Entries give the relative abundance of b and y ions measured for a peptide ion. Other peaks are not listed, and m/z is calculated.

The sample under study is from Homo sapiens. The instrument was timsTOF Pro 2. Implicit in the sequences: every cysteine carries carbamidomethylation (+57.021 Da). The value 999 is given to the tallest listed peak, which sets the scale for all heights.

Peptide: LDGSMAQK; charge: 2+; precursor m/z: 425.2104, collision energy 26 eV
229.12  231 <b2>
275.17  226 <y2>
286.14  422 <b3>
346.21  253 <y3>
477.25  306 <y4>
564.28  120 <y5>
621.30  999 <y6>
736.33  528 <y7>

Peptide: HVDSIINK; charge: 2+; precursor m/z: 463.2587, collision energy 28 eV
237.13  722 <b2>
261.16  999 <y2>
352.16  870 <b3>
374.24  475 <y3>
439.19  890 <b4>
487.32  119 <y4>
552.28  910 <b5>
574.36  218 <y5>
665.36  920 <b6>
689.38  406 <y6>
779.40  237 <b7>
788.45  267 <y7>

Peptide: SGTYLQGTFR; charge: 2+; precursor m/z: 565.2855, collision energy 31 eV
246.11  148 <b3>
322.19  151 <y2>
409.17  229 <b4>
423.24  142 <y3>
480.26  509 <y4>
522.26  90 <b5>
608.32  999 <y5>
721.40  570 <y6>
808.38  35 <b8>
884.46  242 <y7>
985.51  32 <y8>
1042.53  77 <y9>

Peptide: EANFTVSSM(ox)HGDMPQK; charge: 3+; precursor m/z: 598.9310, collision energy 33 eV
201.09  182 <b2>
275.17  388 <y2>
315.13  454 <b3>
372.22  371 <y3>
406.69  264 <y7^2>
462.20  83 <b4>
480.21  710 <y8^2>
503.26  198 <y4>
523.72  347 <y9^2>
563.25  305 <b5>
567.24  974 <y10^2>
616.77  503 <y11^2>
618.29  206 <y5>
667.30  999 <y12^2>
675.31  173 <y6>
740.83  231 <y13^2>
797.85  330 <y14^2>
812.37  413 <y7>
833.37  91 <y15^2>
1133.47  91 <y10>

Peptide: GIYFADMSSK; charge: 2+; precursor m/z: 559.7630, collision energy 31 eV
234.14  30 <y2>
321.18  234 <y3>
334.18  62 <b3>
452.22  248 <y4>
567.24  404 <y5>
638.28  999 <y6>
785.35  377 <y7>
798.35  132 <b7>
885.38  54 <b8>
948.41  189 <y8>

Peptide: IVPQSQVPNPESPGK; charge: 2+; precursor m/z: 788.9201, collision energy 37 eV
614.31  999 <y6>
728.36  353 <y7>
752.43  382 <b7>
825.41  940 <y8>
924.48  353 <y9>

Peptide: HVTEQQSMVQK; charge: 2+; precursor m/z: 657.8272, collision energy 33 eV
237.13  999 <b2>
374.24  781 <y3>
467.22  581 <b4>
505.28  472 <y4>
592.31  527 <y5>
595.28  200 <b5>
723.34  636 <b6>
810.37  381 <b7>
941.41  182 <b8>
1040.48  981 <b9>

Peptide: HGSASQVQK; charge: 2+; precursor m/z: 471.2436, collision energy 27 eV
275.17  818 <y2>
282.12  436 <b3>
353.16  854 <b4>
374.24  436 <y3>
440.19  400 <b5>
568.25  999 <b6>
589.33  436 <y5>
667.32  890 <b7>
747.40  509 <y7>
795.37  690 <b8>
804.42  454 <y8>

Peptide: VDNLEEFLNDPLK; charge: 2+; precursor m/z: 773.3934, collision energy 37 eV
260.20  405 <y2>
329.15  999 <b3>
357.25  540 <y3>
442.23  585 <b4>
472.28  747 <y4>
571.27  486 <b5>
586.32  432 <y5>
699.40  630 <y6>
700.31  324 <b6>
846.47  495 <y7>
960.47  198 <b8>
975.51  351 <y8>
1104.56  477 <y9>
1217.64  306 <y10>
1331.68  90 <y11>

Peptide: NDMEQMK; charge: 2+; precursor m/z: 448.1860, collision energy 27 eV
278.15  447 <y2>
361.12  129 <b3>
406.21  599 <y3>
535.25  928 <y4>
666.29  999 <y5>
781.32  529 <y6>